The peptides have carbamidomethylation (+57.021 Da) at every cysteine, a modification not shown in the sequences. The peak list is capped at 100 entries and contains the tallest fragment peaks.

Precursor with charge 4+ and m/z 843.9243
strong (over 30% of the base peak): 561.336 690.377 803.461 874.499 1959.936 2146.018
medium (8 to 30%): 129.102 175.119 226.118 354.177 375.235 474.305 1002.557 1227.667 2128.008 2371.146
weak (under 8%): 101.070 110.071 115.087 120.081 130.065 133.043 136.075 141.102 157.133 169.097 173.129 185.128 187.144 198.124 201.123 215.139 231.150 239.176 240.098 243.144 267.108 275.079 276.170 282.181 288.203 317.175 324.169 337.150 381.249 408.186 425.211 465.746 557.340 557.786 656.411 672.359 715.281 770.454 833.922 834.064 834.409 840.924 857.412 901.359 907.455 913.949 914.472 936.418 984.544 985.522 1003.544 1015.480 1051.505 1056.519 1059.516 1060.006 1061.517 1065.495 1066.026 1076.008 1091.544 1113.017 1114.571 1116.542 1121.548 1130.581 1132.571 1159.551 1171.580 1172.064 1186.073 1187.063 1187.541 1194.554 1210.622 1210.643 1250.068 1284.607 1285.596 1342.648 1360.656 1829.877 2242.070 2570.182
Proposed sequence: KFPALVNCTTIDWFHEWPQQALESVSLR
Confidence in the match: 0.99
Elemental formula: C155H230N40O43S; Theoretical neutral mass: 3371.6761 Da; Precursor error: -2.4 ppm; Backbone bonds with an ion: 19 of 27; Taxon: Drosophila melanogaster; Measured neutral mass: 3371.668 Da; Stretches of unproven order: K1-F2, P3-L5, D12-E16, P18-Q19
Ion assignments:
| m/z | ion |
|---|---|
| 101.070 | imm(Q) |
| 110.071 | imm(H) |
| 120.081 | imm(F) |
| 133.043 | imm(C(cam)) |
| 141.102 | int(PA-CO) |
| 157.133 | int(AL-CO) |
| 169.097 | int(PA) |
| 173.129 | int(SL-CO) |
| 175.119 | y1 |
| 185.128 | int(AL) |
| 187.144 | int(TI-CO) |
| 198.124 | int(PQ-CO) |
| 201.123 | int(SL) |
| 215.139 | int(TI) |
| 226.118 | int(PQ) |
| 267.108 | int(HE) |
| 275.079 | int(NC) |
| 276.170 | b2 |
| 282.181 | int(PAL) |
| 288.203 | y2 |
| 354.177 | int(PQQ) |
| 375.235 | y3 |
| 381.249 | int(PALV) |
| 425.211 | int(PQQA) |
| 465.746 | b8++ |
| 474.305 | y4 |
| 557.340 | b5 |
| 557.786 | b10-H2O++ |
| 561.336 | y5 |
| 656.411 | b6 |
| 672.359 | y6-H2O |
| 690.377 | y6 |
| 770.454 | b7 |
| 803.461 | y7 |
| 857.412 | b21+++ |
| 874.499 | y8 |
| 984.544 | y9-H2O |
| 985.522 | y9-NH3 |
| 1002.557 | y9 |
| 1114.571 | b10-H2O |
| 1132.571 | b10 |
| 1171.580 | y19++ |
| 1186.073 | b19++ |
| 1210.643 | y11-NH3 |
| 1227.667 | y11 |
| 1959.936 | b16 |
| 2128.008 | y17 |
| 2146.018 | b17 |
| 2371.146 | b19 |

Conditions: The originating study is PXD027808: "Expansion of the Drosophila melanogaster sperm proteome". Sample origin: Drosophila melanogaster. Sample conditions: strain: w1118; material: sperm from seminal vesicles; time: 7 days old; medium: cornmeal medium. The protease used was trypsin. For these measurements the instrument was Q Exactive.